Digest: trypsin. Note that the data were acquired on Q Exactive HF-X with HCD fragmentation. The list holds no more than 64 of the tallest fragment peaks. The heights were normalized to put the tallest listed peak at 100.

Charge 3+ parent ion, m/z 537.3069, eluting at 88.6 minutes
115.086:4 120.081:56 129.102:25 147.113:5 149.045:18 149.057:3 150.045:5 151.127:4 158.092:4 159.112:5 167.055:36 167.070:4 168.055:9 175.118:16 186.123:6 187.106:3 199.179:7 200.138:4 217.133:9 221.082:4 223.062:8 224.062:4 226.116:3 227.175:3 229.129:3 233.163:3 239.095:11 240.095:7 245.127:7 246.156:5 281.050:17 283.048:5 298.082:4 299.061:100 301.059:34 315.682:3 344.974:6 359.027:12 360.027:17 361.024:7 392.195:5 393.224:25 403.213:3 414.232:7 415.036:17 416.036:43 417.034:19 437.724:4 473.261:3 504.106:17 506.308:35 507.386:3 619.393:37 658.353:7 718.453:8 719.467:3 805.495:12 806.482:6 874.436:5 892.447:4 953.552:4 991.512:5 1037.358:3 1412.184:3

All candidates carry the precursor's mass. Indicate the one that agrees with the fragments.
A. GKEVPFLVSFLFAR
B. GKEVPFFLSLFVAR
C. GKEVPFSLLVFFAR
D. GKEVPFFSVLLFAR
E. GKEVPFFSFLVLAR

Answer: D

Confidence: 99%
Interpreted peaks: 120.081 is F immonium, 619.393 is y5, 506.308 is y4, 393.224 is y3, 175.118 is y1, 805.495 is y7, 718.453 is y6, 414.232 is b4, 658.353 is b6, 186.123 is b2, 874.436 is b8-H2O, 246.156 is y2, 991.512 is b9, 392.195 is PFF internal, 437.724 is b8-H2O²⁺, 892.447 is b8, 158.092 is y1-NH3, 229.129 is y2-NH3, 403.213 is b7²⁺